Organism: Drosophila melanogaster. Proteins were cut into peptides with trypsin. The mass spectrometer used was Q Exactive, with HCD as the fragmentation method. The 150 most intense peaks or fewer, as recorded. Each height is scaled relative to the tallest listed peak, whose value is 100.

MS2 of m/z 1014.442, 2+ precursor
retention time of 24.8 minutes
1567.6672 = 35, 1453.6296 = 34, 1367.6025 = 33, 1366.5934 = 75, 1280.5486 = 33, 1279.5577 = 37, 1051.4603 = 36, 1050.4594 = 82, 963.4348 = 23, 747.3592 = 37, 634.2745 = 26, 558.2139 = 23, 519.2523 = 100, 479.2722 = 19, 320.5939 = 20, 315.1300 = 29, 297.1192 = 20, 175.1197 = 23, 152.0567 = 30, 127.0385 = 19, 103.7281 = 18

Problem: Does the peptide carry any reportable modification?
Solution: Modifications to report: none.

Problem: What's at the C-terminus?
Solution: Arginine (R).

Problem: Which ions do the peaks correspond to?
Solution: y1 +R at 175.12, y4 +SQE at 519.25, y5 +D at 634.27, y6 +L at 747.36, y8 +SE at 963.43, y9 +S at 1050.46, y11 +TQ at 1279.56, y12 +S at 1366.59, y13 +S at 1453.63, y14 +N at 1567.67, b4-H2O at 315.13, b6-NH3 at 558.21, y9 13C at 1051.46, y12 13C at 1367.60

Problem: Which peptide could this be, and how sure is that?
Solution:
1. SGSTQNSSTQSSELDSQER	almost certain

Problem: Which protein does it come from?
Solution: Histone-lysine N-methyltransferase eggless (egg, Q32KD2), residues 1130 to 1148.

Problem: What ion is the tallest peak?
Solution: Peak at m/z 519.2523, assigned y4: the last 4 residues (SQER), charge 1+.

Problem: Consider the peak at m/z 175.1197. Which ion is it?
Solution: Peak m/z 175.1197 -> y1: the last residue (R), charge 1+.

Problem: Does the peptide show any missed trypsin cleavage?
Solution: None were missed.